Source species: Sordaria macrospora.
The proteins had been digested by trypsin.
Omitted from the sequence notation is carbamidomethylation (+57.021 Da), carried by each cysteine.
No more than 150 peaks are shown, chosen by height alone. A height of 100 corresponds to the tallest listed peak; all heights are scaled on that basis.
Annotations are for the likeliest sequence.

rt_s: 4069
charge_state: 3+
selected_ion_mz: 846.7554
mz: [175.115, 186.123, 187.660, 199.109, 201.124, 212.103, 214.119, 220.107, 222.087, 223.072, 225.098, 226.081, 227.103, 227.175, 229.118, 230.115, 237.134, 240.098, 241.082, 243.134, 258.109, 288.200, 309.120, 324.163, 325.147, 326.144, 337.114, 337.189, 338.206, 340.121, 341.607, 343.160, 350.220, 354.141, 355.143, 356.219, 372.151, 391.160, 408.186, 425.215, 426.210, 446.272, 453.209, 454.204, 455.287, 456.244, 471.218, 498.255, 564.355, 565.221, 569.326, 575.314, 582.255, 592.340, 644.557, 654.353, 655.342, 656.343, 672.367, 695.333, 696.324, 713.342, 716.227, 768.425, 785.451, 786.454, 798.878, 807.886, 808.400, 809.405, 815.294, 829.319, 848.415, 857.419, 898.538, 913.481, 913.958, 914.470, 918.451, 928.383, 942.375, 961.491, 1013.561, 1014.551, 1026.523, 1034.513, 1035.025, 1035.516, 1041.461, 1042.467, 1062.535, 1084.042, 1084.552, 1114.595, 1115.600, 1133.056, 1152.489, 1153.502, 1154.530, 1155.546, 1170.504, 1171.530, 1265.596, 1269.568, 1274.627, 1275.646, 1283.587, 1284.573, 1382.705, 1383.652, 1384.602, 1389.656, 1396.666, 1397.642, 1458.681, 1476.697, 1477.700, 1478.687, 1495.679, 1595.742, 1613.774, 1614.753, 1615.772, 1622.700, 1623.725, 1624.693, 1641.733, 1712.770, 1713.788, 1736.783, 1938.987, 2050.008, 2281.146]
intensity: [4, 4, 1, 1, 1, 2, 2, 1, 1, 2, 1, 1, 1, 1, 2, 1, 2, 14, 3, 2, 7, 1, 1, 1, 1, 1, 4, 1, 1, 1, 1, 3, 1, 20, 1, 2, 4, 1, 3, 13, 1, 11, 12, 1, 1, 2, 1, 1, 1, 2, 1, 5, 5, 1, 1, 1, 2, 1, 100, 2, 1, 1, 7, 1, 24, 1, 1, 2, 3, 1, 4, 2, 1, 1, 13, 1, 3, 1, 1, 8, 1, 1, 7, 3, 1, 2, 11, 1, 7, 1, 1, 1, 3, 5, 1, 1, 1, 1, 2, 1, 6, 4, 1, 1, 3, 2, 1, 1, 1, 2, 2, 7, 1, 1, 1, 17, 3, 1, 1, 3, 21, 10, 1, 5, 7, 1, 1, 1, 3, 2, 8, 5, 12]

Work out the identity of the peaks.
175.12	y1
186.12	y3-H2O^2
199.11	internal PE-CO
201.12	internal VE-CO
214.12	internal NV
225.10	internal HS
227.10	internal PE
227.18	internal LL
229.12	internal VE
230.12	a2
237.13	internal VH
240.10	b2-H2O
241.08	b2-NH3
243.13	internal EL
258.11	b2
288.20	y2
324.16	internal VHS
325.15	internal NVE-H2O
338.21	internal ELL-H2O
343.16	internal NVE
350.22	internal LVH
354.14	b3-H2O
355.14	b3-H2O isotope
356.22	internal ELL
372.15	b3
446.27	y4
453.21	b4-H2O
455.29	internal VELL
456.24	internal NVEL
471.22	b4
498.26	internal PEGTL
575.31	y5
582.26	b5-H2O
654.35	y6-H2O
655.34	y6-NH3
656.34	y6-NH3 isotope
672.37	y6
695.33	y12^2
696.32	b6-NH3
713.34	b6
768.43	y7-NH3
785.45	y7
786.45	y7 isotope
798.88	y14-NH3^2
898.54	y8
961.49	y17-NH3^2
1013.56	y9
1034.51	y18^2
1084.04	y19^2
1114.60	y10
1115.60	y10 isotope
1274.63	y11
1389.66	y12
1458.68	y13-H2O
1476.70	y13
1477.70	y13 isotope
1595.74	y14-H2O
1613.77	y14
1622.70	b14-H2O
1736.78	b15-NH3
1938.99	y17
2050.01	y18-H2O
2281.15	y20

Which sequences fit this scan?
EQNVELLVHSDCTDILPEGTLR
Match probability: 0.99

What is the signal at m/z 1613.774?
Ion: y14. m/z: 1613.774. Corresponds to the last 14 residues (HSDCTDILPEGTLR), charge 1+.

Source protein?
GCS light chain (SMACR_06511, A0A8S8ZF87), residues 261 to 282.

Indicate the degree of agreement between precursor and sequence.
With a calculated m/z of 846.7550, the error comes to +0.5 ppm.